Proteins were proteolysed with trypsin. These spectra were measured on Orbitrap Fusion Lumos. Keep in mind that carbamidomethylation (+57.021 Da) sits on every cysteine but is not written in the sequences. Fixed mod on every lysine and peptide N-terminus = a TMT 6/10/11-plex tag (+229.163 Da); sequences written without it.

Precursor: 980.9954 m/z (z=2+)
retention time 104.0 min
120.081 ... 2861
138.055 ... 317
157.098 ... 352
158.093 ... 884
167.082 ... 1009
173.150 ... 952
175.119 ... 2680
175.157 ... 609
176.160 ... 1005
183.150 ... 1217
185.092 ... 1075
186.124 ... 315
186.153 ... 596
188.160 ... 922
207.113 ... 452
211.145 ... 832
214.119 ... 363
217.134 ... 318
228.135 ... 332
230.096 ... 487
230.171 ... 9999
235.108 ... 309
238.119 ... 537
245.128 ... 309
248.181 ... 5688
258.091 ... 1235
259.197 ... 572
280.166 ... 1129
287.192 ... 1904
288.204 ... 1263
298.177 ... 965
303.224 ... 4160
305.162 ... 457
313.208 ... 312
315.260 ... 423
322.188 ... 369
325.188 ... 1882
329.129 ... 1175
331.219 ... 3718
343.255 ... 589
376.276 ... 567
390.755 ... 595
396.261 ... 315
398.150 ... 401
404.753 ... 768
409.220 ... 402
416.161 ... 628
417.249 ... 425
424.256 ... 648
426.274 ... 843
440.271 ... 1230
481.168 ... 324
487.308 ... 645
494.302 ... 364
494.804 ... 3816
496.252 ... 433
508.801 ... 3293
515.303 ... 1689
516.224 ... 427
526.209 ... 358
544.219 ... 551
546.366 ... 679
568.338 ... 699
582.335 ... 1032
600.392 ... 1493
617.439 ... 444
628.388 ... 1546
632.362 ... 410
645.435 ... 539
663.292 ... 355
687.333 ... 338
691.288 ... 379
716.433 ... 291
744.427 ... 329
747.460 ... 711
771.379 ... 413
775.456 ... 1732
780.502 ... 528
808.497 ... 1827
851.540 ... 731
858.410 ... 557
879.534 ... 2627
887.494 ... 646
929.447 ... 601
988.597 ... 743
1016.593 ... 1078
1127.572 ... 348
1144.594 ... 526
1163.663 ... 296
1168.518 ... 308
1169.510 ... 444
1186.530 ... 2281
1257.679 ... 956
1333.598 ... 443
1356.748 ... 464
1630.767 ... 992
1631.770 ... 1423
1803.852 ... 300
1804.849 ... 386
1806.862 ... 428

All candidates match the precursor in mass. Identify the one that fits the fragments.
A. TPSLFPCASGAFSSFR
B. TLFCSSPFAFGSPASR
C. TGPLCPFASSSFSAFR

The peptide is TPSLFPCASGAFSSFR (A). Tally of matched b and y ions: 14 for A, 3 for B and 4 for C.

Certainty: 99%
Fragment ions: {"F immonium": 120.081, "y1-NH3": 158.093, "y1": 175.119, "whole tag": 230.171, "int PSL-H2O": 280.166, "int PSL": 298.177, "a1": 303.224, "y2-NH3": 305.162, "y2": 322.188, "int PCA": 329.129, "b1": 331.219, "y3": 409.220, "int PCAS": 416.161, "a3": 487.308, "y4": 496.252, "b3": 515.303, "int PCASGA": 544.219, "a4": 600.392, "b4": 628.388, "a5": 747.460, "y7": 771.379, "b5": 775.456, "y8": 858.410, "y9": 929.447, "y11-H2O": 1168.518, "y11-NH3": 1169.510, "y11": 1186.530, "y12": 1333.598, "y15": 1630.767, "y15 13C": 1631.770}